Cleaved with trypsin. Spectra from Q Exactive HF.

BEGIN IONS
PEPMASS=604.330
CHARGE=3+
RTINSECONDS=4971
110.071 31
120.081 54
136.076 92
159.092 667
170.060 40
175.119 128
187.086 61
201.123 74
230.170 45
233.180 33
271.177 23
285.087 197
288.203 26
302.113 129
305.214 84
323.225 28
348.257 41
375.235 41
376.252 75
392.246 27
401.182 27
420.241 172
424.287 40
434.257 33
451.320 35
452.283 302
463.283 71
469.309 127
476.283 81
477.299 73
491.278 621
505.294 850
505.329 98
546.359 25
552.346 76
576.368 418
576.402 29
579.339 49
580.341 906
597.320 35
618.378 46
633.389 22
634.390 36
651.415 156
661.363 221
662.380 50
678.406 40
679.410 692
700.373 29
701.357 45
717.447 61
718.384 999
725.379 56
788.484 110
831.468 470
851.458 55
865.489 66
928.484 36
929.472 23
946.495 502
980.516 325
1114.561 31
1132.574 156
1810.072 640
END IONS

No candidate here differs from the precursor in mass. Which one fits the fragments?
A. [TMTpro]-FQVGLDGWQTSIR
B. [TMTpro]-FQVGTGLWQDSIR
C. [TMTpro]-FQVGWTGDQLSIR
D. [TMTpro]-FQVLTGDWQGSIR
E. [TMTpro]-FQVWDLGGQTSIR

E ([TMTpro]-FQVWDLGGQTSIR). Compare the matched b and y ions: 8 for A, 7 for B, 7 for C, 7 for D and 14 for E.

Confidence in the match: 99%
Peak identities:
175.119	y1
288.203	y2
375.235	y3
476.283	y4
661.363	y6
718.384	y7
831.468	y8
946.495	y9
1132.574	y10
452.283	b1
580.341	b2
679.410	b3
865.489	b4
980.516	b5
271.177	y2-NH3
700.373	y7-H2O
701.357	y7-NH3
928.484	y9-H2O
929.472	y9-NH3
1114.561	y10-H2O
662.380	b3-NH3
424.287	a1
552.346	a2
651.415	a3
201.123	internal SI
302.113	internal WD
401.182	internal VWD
120.081	imm(F)
159.092	imm(W)
305.214	intact tag